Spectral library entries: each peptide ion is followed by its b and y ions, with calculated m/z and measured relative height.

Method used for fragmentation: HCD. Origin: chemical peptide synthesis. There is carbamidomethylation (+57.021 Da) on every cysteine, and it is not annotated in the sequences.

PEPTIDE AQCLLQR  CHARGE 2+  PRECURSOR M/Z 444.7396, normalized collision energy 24
175.12 7 y1
200.10 37 b2
303.18 10 y2
345.19 8 y5²⁺
360.13 10 b3
409.22 6 y6²⁺
473.22 2 b4
529.35 21 y4
586.30 1 b5
689.38 100 y5

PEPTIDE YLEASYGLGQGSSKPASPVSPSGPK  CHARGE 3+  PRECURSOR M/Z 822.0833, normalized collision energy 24
277.15 62 b2
384.72 3 y8²⁺
406.20 30 b3
477.23 15 b4
485.27 6 y5
512.28 11 y11²⁺
564.27 8 b5
572.30 5 y6
576.32 3 y12²⁺
619.84 3 y13²⁺
663.36 3 y14²⁺
691.87 12 y15²⁺
727.33 5 b6
755.90 7 y16²⁺
768.43 14 y8
784.41 43 y17²⁺
840.95 14 y18²⁺
848.91 2 b17²⁺
855.46 7 y9
869.46 76 y19²⁺
897.44 5 b8
926.49 2 y10
950.99 49 y20²⁺
994.51 66 y21²⁺
1023.55 30 y11
1030.03 64 y22²⁺
1082.52 2 b10
1094.55 100 y23²⁺
1139.54 1 b11
1151.09 6 y24²⁺
1382.73 1 y15
1441.70 2 b14

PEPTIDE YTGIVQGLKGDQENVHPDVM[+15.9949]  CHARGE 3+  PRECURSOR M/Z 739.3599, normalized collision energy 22
166.05 14 y1
265.12 42 y2
322.14 13 b3
435.22 22 b4
477.20 17 y4
534.29 11 b5
542.74 2 y9²⁺
566.80 2 b11²⁺
614.26 5 y5
628.76 1 y11²⁺
630.83 3 b12²⁺
662.35 6 b6
692.81 6 y12²⁺
695.35 4 b13²⁺
713.33 3 y6
749.35 3 y13²⁺
752.38 2 b14²⁺
777.86 33 y14²⁺
801.91 2 b15²⁺
827.37 6 y7
832.46 2 b8
841.89 41 y15²⁺
870.44 8 b16²⁺
891.43 99 y16²⁺
947.97 8 y17²⁺
956.41 4 y8
976.48 100 y18²⁺
1026.01 13 b19²⁺
1027.00 19 y19²⁺
1084.47 1 y9
1132.60 1 b11
1256.52 2 y11

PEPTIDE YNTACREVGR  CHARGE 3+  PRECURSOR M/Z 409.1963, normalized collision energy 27
175.12 3 y1
232.14 3 y2
278.11 9 b2
308.68 2 y5²⁺
331.21 4 y3
388.70 15 y6²⁺
424.21 24 y7²⁺
460.25 2 y4
474.74 93 y8²⁺
531.76 100 y9²⁺

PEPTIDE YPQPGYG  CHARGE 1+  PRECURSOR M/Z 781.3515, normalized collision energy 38
239.10 18 y2
261.12 18 b2
296.12 8 y3
389.18 30 b3
393.18 100 y4
543.26 6 b5
618.29 6 y6
706.32 3 b6